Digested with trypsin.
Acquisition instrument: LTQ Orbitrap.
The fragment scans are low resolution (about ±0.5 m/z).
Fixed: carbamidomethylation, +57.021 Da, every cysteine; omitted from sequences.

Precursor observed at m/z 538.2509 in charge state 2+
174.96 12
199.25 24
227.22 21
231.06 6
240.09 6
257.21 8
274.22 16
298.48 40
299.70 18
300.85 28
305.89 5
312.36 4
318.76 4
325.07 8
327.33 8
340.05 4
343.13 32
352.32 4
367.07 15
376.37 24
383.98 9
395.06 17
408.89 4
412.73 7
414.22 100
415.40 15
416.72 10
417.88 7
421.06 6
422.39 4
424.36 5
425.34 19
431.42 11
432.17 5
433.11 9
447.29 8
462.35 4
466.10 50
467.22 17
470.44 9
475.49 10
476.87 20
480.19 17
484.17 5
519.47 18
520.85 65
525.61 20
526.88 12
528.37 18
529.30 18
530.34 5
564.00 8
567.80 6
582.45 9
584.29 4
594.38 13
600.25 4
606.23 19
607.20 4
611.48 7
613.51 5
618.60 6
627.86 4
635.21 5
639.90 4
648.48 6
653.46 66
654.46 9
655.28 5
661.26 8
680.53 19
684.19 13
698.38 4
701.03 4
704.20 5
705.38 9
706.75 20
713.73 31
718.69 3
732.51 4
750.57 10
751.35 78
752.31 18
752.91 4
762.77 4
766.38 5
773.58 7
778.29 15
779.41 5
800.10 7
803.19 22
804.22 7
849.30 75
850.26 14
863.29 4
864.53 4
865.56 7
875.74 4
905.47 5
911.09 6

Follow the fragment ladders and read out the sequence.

Since the precursor at m/z 538.2509 has charge 2+, its neutral mass is 1074.487 Da.

y fragments, read from the C-terminus, starting with one water and one proton (19.018):
y1 174.96: +155.94 = R
y2 274.22: +99.26 = V
y? 778.29: +504.07 = an unread stretch
y? 849.30: +71.01 = A
Spacing between the final y ion and MH+: 226.19 = possibly E + P, or L/I + L/I (order not shown)

From a start of one proton (1.007), the b ions read from the N-terminal end:
b2 227.22: +226.21 = possibly E + P, or L/I + L/I (order not shown)
b3 298.48: +71.26 = A
b? 635.21: +336.73 = an unread stretch
From the last b ion to the whole peptide (MH+ - H2O): 422.27 = an unread stretch

Joining the ladders at b 635.21 and y 274.22: 167.07 = an unread stretch

Sequence with mass gaps: (226.21 Da)A(336.73 Da)(167.07 Da)VR.

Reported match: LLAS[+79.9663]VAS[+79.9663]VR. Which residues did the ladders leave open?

226.21 Da is LL, whose residues add up to 226.168.
336.73 Da is S[+79.9663]VA, whose residues add up to 337.104.
167.07 Da is S[+79.9663], whose residues add up to 166.998.
Peptide mass: 1074.488 Da (calculated).

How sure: 0.99
Labelled peaks: y1 (174.96) | a2 (199.25) | b2 (227.22) | y2 (274.22) | b3 (298.48) | y3-H3PO4 (343.13) | y7-H3PO4(2+) (376.37) | y4-H3PO4 (414.22) | y4-H3PO4 iso1 (415.40) | y7(2+) (425.34) | b4-H2O (447.29) | b6 (635.21) | y7-H3PO4 (751.35) | y7-H3PO4 iso1 (752.31) | y6 (778.29) | y6 iso1 (779.41) | y7 (849.30) | y7 iso1 (850.26) | y8-H3PO4 (864.53)